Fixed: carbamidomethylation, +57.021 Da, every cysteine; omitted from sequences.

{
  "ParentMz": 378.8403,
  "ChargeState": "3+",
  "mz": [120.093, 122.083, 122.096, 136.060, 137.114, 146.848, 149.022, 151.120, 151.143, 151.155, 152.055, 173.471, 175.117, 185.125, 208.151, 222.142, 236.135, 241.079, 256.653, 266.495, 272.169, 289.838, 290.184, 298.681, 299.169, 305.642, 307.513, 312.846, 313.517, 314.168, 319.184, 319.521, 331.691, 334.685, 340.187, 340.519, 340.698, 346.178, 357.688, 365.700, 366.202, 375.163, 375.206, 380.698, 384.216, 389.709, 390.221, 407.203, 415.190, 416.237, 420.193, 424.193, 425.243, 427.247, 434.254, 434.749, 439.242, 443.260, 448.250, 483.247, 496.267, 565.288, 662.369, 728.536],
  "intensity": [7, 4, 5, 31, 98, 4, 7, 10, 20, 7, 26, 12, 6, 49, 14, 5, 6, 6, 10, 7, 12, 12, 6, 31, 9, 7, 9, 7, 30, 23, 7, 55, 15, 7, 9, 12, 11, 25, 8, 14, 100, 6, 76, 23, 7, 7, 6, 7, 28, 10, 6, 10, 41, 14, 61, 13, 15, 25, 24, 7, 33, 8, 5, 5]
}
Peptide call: AK(+8)S(ph)R(+10)S(ph)LER(+10)
P(correct): 0.99
Runners-up: none in contention
Modifications: a heavy SILAC label on K2, phosphorylation on S3, a heavy SILAC label on R4, phosphorylation on S5 and a heavy SILAC label on R8
Calculated monoisotopic mass: 1133.4990 Da
Mass error: +0.1 ppm
Bonds covered: 5 of 7
Taxon: Homo sapiens
Order not fixed by the main ion series: A1-K2, R4-S5
Annotated peaks:
185.125  y1
208.151  b2
222.142  b4-H3PO4^2
305.642  b5-H3PO4^2
314.168  y2
331.691  y5-H3PO4^2
346.178  prec-H3PO4^3
375.163  b3
415.190  y6-H3PO4^2
427.247  y3
483.247  y7-H3PO4^2
496.267  y4-H3PO4
662.369  y5-H3PO4

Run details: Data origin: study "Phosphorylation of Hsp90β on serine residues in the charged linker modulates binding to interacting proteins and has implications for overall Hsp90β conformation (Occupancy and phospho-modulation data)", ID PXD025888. The sample derives from Homo sapiens. Measured on Orbitrap Fusion.